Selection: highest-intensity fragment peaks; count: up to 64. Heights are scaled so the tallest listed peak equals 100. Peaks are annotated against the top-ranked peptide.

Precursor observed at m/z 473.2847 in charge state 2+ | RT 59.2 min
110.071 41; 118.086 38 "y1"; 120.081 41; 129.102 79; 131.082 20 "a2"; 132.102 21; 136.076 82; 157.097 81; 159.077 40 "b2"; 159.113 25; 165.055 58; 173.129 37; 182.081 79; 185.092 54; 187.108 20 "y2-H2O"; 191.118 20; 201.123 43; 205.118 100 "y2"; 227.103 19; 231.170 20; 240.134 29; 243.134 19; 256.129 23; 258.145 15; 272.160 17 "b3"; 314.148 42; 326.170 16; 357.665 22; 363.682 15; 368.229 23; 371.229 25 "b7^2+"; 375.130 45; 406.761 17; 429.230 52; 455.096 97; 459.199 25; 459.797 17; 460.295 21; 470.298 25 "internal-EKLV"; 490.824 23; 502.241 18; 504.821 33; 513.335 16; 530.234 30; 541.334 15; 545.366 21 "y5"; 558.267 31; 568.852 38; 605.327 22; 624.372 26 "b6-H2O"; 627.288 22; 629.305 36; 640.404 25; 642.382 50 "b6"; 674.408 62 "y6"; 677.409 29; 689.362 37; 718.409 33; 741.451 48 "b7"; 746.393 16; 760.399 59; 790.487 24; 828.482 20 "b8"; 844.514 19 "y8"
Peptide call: TGIEKLVSV
Confidence: secure
PTMs: none | Calculated monoisotopic mass: 944.5542 Da | Precursor error: +0.6 ppm | Intensity explained: 24% | Species: Homo sapiens | Observed mass: 944.555 Da

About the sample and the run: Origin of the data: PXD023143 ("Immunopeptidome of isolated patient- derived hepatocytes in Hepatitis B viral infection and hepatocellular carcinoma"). Material from Homo sapiens was analysed. The sample: extract: HLA-I bound peptides (immunoprecipitation). No protease step here; the peptides were measured undigested. Fragmentation was carried out by HCD, with Orbitrap Fusion Lumos as the instrument.